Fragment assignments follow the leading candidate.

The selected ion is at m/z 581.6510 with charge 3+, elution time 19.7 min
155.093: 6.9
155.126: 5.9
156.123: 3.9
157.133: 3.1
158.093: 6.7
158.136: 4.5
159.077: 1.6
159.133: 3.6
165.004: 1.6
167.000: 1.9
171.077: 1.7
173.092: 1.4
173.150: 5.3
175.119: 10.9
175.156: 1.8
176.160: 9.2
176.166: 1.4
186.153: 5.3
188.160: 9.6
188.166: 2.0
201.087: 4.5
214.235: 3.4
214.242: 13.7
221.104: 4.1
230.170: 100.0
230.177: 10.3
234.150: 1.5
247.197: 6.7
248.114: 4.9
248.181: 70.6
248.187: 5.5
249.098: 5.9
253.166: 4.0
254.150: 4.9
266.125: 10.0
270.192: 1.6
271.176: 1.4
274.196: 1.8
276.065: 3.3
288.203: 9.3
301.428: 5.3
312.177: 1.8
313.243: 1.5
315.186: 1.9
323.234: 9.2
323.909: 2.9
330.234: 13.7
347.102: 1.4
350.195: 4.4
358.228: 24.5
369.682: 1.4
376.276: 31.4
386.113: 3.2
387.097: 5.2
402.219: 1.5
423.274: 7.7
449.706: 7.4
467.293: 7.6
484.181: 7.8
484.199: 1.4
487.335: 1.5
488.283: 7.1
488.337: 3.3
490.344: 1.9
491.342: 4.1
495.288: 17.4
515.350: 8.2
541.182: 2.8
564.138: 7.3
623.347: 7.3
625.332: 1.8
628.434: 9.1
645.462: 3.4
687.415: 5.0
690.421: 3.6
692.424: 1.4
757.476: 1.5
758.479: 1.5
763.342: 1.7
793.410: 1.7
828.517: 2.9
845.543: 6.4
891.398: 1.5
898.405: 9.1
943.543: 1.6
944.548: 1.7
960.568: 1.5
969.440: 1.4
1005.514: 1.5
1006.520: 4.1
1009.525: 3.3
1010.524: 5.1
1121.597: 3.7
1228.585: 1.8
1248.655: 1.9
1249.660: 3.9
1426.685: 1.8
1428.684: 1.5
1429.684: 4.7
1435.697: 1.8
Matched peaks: 376.276 = y1, 645.462 = y3, 323.234 = y3^2, 845.543 = y5, 423.274 = y5^2, 960.568 = y6, 1248.655 = y8, 358.228 = b1, 495.288 = b2, 623.347 = b3, 312.177 = b3^2, 898.405 = b5, 449.706 = b5^2, 969.440 = b6, 515.350 = y2-NH3, 628.434 = y3-NH3, 757.476 = y4-NH3, 828.517 = y5-NH3, 943.543 = y6-NH3, 330.234 = a1, 467.293 = a2, 347.102 = int(C[Carbamidomethyl]DA), 541.182 = int(HQC[Carbamidomethyl]D), 230.170 = cleaved tag, 944.548 = y6-NH3 M+1
Peptide: [TMT6plex]-QHQC[Carbamidomethyl]DAELRK[TMT6plex] (prob. 99%)
Share of listed intensity explained: 43%
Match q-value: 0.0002
Neutral mass: 1741.931 Da

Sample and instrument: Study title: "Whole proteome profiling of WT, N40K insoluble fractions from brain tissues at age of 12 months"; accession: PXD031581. The sample was obtained from Mus musculus. Conditions of this sample: run type: fraction series; material: hippocampus; time: 12 months of age; extract: RIPA-insoluble fraction (8 M urea, 2% SDS); tmt mix: wild type and N40K transgenic; fraction: 33. The protease here was trypsin. MS instrument: Q Exactive HF | fragmentation: HCD.